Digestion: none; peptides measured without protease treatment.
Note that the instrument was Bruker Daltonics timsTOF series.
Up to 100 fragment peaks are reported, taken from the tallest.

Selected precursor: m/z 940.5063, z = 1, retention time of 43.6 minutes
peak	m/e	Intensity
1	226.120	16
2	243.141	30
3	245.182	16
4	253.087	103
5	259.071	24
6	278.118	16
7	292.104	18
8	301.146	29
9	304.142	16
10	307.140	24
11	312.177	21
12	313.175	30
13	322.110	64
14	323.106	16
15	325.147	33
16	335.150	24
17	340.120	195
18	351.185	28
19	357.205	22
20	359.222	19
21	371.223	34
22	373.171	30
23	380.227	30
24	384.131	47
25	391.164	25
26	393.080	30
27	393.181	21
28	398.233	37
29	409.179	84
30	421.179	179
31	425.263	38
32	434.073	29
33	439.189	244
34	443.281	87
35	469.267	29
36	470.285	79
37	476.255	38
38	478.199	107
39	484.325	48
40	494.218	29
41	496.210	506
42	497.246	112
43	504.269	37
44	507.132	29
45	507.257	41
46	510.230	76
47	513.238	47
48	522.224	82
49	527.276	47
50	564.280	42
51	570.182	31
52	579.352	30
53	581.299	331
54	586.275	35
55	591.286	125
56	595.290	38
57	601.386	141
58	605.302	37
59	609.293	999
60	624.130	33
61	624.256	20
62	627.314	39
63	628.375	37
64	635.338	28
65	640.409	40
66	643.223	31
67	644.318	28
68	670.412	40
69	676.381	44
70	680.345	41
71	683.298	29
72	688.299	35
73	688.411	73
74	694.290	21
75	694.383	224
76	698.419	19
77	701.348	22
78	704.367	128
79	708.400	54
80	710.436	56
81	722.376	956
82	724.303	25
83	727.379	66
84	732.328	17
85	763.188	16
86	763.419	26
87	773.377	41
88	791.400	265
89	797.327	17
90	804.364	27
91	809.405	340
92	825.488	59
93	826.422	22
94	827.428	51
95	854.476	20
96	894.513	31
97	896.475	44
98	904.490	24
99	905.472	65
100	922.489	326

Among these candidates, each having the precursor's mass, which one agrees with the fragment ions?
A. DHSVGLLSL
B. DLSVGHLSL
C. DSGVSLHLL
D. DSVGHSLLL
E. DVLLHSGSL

A, DHSVGLLSL. b and y ions matched in the spectrum: 9 for A, 5 for B, 3 for C, 4 for D and 3 for E.

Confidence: 99%
Matched peaks:
601.386 → y6
688.411 → y7
253.087 → b2
340.120 → b3
439.189 → b4
496.210 → b5
609.293 → b6
722.376 → b7
809.405 → b8
670.412 → y7-H2O
421.179 → b4-H2O
478.199 → b5-H2O
591.286 → b6-H2O
704.367 → b7-H2O
791.400 → b8-H2O
581.299 → a6
694.383 → a7
922.489 → p-H2O
357.205 → internal SVGL
371.223 → internal GLLS